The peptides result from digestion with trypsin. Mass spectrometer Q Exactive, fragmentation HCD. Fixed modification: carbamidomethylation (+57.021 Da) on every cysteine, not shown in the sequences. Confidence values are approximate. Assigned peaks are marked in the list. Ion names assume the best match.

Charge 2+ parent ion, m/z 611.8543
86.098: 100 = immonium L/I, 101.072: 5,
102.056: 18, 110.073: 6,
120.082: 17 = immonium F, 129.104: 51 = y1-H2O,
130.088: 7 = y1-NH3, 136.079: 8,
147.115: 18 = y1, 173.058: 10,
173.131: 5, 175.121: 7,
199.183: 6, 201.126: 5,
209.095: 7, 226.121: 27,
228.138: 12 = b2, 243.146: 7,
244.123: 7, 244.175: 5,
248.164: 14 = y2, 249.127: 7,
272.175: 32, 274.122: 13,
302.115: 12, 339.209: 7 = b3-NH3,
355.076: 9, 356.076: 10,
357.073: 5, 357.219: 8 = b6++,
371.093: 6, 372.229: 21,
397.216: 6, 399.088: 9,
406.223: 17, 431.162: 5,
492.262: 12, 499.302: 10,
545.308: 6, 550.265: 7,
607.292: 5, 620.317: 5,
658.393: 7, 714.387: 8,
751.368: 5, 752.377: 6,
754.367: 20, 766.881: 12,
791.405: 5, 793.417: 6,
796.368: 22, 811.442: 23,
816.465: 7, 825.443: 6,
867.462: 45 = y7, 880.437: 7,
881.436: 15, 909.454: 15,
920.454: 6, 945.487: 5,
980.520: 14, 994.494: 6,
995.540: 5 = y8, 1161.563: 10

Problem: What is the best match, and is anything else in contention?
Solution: LNKPFLFDTK (98%)

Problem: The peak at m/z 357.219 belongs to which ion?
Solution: Ion: b6++. m/z: 357.219. Corresponds to the first 6 residues (LNKPFL), charge 2+.

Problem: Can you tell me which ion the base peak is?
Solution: The peak at m/z 86.098 comes from immonium L/I, that is, the immonium ion of leucine or isoleucine.

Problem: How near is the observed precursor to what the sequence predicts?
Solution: Error in ppm: +14.9 (calculated m/z 611.8452).

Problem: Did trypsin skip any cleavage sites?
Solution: Missed sites: 0.